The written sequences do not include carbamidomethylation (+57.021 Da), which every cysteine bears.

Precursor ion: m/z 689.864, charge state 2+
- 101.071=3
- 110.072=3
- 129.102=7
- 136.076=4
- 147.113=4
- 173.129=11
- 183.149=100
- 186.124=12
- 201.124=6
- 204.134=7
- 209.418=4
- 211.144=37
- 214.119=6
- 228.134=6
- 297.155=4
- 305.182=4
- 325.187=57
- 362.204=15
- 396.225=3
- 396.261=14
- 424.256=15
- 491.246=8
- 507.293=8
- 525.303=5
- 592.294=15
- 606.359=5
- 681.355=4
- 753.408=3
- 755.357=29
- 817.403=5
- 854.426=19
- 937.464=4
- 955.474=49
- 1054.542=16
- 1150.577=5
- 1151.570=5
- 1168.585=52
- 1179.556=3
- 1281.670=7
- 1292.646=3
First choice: PINVTVYTEGTGK - 99%
PTMs: none; Matched intensity: 93%; Bonds covered: 12 of 12; Protein match: S-adenosylmethionine synthase (metK, Q0KF39); Species: Cupriavidus necator; Order not fixed by the main ion series: none
What each peak is:
129.102 y1-H2O
136.076 imm Y
147.113 y1
173.129 int. VT-CO
183.149 a2
186.124 y2-H2O
201.124 int. VT
204.134 y2
211.144 b2
214.119 int. NV
228.134 int. IN
305.182 y3
325.187 b3
362.204 y4
396.261 a4
424.256 b4
491.246 y5
507.293 b5-H2O
525.303 b5
592.294 y6
606.359 b6-H2O
681.355 precursor-NH3++
755.357 y7
854.426 y8
937.464 y9-H2O
955.474 y9
1054.542 y10
1150.577 y11-H2O
1168.585 y11
1281.670 y12

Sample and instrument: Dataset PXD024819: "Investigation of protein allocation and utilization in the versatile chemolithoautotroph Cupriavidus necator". Source species: Cupriavidus necator H16. Sample details: strain: H16 (DSM 428); genome: GCA_000009285.2; material: whole cells; setting: chemostat steady state; medium: minimal medium, ammonium limitation (fructose carbon source); dilution rate: 0.20 per hour. Proteins were digested with trypsin. The instrument in this experiment was Q Exactive HF; ions were fragmented by HCD.